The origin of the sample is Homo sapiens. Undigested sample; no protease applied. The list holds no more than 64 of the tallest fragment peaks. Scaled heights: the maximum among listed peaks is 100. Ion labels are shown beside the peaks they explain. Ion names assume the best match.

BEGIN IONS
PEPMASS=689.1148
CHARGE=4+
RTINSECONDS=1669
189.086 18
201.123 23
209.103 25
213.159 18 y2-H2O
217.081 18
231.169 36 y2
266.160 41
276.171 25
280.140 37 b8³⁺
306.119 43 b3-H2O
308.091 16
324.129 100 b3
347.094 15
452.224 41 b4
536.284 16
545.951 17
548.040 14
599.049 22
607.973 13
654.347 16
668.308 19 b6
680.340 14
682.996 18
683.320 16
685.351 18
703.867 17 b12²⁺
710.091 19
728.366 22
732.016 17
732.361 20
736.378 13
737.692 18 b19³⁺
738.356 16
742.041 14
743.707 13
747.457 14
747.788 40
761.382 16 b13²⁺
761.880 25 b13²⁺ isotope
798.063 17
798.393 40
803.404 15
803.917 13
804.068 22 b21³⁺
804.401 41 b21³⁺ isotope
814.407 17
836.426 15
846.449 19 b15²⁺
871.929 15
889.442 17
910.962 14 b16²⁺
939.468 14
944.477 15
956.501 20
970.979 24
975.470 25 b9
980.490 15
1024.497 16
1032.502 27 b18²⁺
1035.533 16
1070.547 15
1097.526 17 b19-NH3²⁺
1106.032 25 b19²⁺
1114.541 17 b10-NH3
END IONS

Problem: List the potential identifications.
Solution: DAHKSEVAHRFKDLGEENFKALVL
Confidence: secure

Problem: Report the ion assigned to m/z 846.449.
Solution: Ion b15²⁺ is the peak at m/z 846.449: the first 15 residues (DAHKSEVAHRFKDLG), charge 2+.

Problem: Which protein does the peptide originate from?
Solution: Albumin (ALB, P02768), residues 25 to 48.

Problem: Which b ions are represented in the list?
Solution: b3, b4, b6, b8, b9, b12, b13, b15, b16, b18, b19 and b21.

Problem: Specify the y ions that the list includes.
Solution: y2.